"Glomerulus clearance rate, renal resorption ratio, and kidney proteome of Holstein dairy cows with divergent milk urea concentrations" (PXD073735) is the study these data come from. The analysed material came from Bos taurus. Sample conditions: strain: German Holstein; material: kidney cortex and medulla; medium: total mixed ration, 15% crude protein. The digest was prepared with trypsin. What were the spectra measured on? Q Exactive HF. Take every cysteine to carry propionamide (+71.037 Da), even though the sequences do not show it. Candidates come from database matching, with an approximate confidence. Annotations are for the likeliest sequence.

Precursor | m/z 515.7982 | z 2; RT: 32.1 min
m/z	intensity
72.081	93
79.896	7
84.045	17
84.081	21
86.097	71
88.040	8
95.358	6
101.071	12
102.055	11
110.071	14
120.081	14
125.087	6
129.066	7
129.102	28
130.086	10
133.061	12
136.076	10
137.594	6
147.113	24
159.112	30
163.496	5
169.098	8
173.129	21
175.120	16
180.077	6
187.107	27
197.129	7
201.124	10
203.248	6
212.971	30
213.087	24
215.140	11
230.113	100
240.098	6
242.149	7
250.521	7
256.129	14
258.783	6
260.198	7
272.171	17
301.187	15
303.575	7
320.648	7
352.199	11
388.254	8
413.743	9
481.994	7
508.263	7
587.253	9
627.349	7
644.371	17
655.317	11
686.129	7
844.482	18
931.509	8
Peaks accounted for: 72.081: imm. V, 84.045: imm. Q-NH3, 84.081: imm. K-NH3, 86.097: imm. L/I, 101.071: imm. Q, 129.102: y1-H2O, 130.086: y1-NH3, 147.113: y1, 159.112: a2, 169.098: b2-H2O, 187.107: b2, 256.129: b3-H2O, 260.198: y2, 388.254: y3, 413.743: y7-H2O++, 627.349: y5-NH3, 644.371: y5, 844.482: y7, 931.509: y8
Putative IDs:
- VSSLQQQLK - very strong, 99%
Modified residues: none; Molecular formula: C44H79N13O15; Calculated monoisotopic mass: 1029.5819 Da; Cleavages seen: 6 of 8; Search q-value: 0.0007; Protein match: A-kinase anchoring protein 9 (AKAP9, A0A3Q1MK49); Neutral mass: 1029.582 Da; Order not fixed by the main ion series: S3-L4